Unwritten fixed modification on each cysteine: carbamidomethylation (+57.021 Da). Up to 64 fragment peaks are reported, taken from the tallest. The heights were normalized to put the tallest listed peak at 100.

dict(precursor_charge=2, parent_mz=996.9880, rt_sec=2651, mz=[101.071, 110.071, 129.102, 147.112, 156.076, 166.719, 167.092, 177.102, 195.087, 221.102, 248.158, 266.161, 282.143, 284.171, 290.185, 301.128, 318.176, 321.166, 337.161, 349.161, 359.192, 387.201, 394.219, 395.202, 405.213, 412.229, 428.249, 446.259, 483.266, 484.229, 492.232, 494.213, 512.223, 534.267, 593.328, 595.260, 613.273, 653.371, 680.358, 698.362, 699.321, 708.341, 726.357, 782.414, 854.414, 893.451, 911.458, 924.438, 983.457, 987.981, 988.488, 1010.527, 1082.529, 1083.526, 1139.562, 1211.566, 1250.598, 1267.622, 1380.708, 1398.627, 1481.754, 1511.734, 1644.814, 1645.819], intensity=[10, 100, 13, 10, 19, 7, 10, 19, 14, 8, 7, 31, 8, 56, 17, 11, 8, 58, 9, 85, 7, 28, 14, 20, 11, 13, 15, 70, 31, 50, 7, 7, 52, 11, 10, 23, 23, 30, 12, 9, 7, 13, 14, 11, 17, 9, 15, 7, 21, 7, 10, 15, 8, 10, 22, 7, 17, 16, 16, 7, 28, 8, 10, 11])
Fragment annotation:
y1 +K	147.11
y2 +H	284.17
y3 +Q	412.23
y4 +A	483.27
y6 +GL	653.37
y7 +E	782.41
y8 +E	911.46
y9 +V	1010.53
y10 +E	1139.56
y11 +Q	1267.62
y12 +L	1380.71
y13 +T	1481.75
y14 +Y	1644.81
b4	349.16
b5 +Y	512.22
b6 +T	613.27
b7 +L	726.36
b8 +Q	854.41
b9 +E	983.46
b9++	492.23
b10 +V	1082.53
b11 +E	1211.57
b13++ +EG	699.32
y1-H2O	129.10
y2-H2O	266.16
y3-H2O	394.22
y3-NH3	395.20
y8-H2O	893.45
y11-NH3	1250.60
b5-H2O	494.21
b6-H2O	595.26
b7-H2O	708.34
a4	321.17
a5	484.23
a7	698.36
prec-H2O++	987.98
internal-GH-CO	167.09
internal-GH	195.09
internal-HY	301.13
internal-AQH	337.16
Imm-Q	101.07
Imm-H	110.07
prec-H2O++ isotope	988.49
b10 isotope	1083.53
y14 isotope	1645.82
Candidate: PGGHYTLQEVEEGLAQHK (prob. 99%)
Elemental formula: C87H133N25O29
Calculated monoisotopic mass: 1991.9701 Da
Mass error: -4.3 ppm
Intensity explained: 78%
Protein: Alanine--glyoxylate aminotransferase (AGXT, P21549)
Location: 130-147
Taxon: Homo sapiens
Neutral mass: 1991.961 Da
Residues the ladder does not order: P1-H4

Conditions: In terms of species, the sample is from Homo sapiens. Experimental condition: clinical group: histologically normal; time: adult; material: liver; extract: basic reversed-phase peptide fractionation; method: basic reversed-phase fractionation, LTQ Orbitrap Velos; fraction: 14. For these spectra the fragmentation method was HCD.